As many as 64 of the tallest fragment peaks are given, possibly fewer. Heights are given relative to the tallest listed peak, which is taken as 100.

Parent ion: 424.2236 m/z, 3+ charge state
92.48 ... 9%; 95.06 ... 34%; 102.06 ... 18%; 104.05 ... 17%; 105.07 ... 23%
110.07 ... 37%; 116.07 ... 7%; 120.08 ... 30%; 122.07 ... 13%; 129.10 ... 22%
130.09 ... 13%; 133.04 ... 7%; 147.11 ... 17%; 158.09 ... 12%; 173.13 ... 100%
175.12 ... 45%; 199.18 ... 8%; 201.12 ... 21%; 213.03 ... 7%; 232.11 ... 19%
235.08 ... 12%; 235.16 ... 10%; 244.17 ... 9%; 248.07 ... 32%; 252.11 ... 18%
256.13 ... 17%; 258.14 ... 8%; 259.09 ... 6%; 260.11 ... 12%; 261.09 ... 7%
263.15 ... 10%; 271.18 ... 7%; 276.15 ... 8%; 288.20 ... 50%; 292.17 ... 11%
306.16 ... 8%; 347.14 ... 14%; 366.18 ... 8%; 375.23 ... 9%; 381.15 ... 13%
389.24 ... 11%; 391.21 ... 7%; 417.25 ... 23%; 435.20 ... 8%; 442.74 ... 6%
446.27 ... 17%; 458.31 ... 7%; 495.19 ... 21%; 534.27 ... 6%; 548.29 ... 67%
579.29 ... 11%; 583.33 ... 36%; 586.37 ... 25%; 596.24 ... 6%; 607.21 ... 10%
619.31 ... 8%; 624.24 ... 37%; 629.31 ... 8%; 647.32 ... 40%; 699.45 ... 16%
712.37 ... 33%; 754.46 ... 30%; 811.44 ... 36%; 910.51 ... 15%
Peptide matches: {"ISC(cam)VVEHASLR": "very high, 99%"}
Molecular formula: C53H91N17O17S; Theoretical neutral mass: 1269.6500 Da; Share of listed intensity explained: 40%; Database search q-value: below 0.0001; Measured neutral mass: 1269.649 Da
Labelled peaks: [(102.06, "imm E"), (110.07, "imm H"), (133.04, "imm C(cam)"), (158.09, "y1-NH3+"), (173.13, "a2+"), (175.12, "y1+"), (201.12, "b2+"), (271.18, "y2-NH3+"), (288.20, "y2+"), (292.17, "y5++"), (347.14, "internal SC(cam)V"), (366.18, "internal VEH"), (375.23, "y3+"), (446.27, "y4+"), (579.29, "y10++"), (583.33, "y5+"), (712.37, "y6+"), (811.44, "y7+"), (910.51, "y8+")]
Another precursor seems to contribute: NHENEVMELR/3 at m/z 424.20, with b2+ 252.11, b3+ 381.15, y3+ 417.25, b4+ 495.19, y4+ 548.29, b5+ 624.24

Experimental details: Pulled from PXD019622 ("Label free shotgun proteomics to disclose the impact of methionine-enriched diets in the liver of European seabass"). The sample was taken from Dicentrarchus labrax. The sample: material: liver; time: 85 days of feeding. enzyme=trypsin. Note that the instrument was Q Exactive.